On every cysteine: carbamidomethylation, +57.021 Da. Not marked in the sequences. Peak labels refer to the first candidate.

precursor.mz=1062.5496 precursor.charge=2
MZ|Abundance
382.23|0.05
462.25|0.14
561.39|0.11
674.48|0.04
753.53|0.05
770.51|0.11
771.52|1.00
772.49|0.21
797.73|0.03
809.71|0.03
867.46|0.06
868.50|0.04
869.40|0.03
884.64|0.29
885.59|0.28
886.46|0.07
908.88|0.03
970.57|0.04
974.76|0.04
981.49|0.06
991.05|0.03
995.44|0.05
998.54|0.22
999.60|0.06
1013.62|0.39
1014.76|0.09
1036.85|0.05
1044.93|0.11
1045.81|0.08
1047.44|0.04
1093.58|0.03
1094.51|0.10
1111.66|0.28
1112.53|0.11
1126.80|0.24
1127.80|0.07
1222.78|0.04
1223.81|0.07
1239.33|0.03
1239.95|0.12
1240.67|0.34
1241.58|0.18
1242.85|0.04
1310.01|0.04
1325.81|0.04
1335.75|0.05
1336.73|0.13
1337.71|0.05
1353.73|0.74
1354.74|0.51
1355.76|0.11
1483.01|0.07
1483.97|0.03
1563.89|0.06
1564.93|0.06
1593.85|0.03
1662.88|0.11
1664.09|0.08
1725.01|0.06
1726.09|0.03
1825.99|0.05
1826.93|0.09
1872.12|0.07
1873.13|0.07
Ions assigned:
382.23,b3-H2O
462.25,y4
561.39,y5
674.48,y6
770.51,b6
771.52,y7
772.49,y7 M+1
867.46,b7-H2O
884.64,y8
970.57,a8
981.49,b8-NH3
998.54,b8
999.60,b8 M+1
1013.62,y9
1014.76,y9 M+1
1093.58,b9-H2O
1094.51,b9-NH3
1111.66,b9
1112.53,b9 M+1
1126.80,y10
1127.80,y10 M+1
1239.95,y11
1240.67,b10
1241.58,b10 M+1
1325.81,a11
1335.75,b11-H2O
1336.73,b11-NH3
1337.71,b11-NH3 M+1
1353.73,b11
1483.01,y13
1483.97,y13 M+1
1563.89,b13
1564.93,b13 M+1
1662.88,b14
1725.01,y15
1726.09,y15 M+1
1825.99,b15
1872.12,y16
1873.13,y16 M+1
Hits: {"HDFNQQDLIEIPIVYGSK[+8.0142]": "99%"}
Modified residues: a heavy SILAC label on K18
Formula: C90[13C]6H146N22[15N]2O30
Calculated mass: 2123.0779 Da
Bond coverage: 13 of 17
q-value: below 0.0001
Taxon: Staphylococcus aureus
Precursor neutral mass: 2123.085 Da

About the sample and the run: This sample is of Staphylococcus aureus subsp. aureus str. Newman origin. The digesting enzyme was trypsin. Fragmented by CID. Fragment tolerance: 0.5 m/z.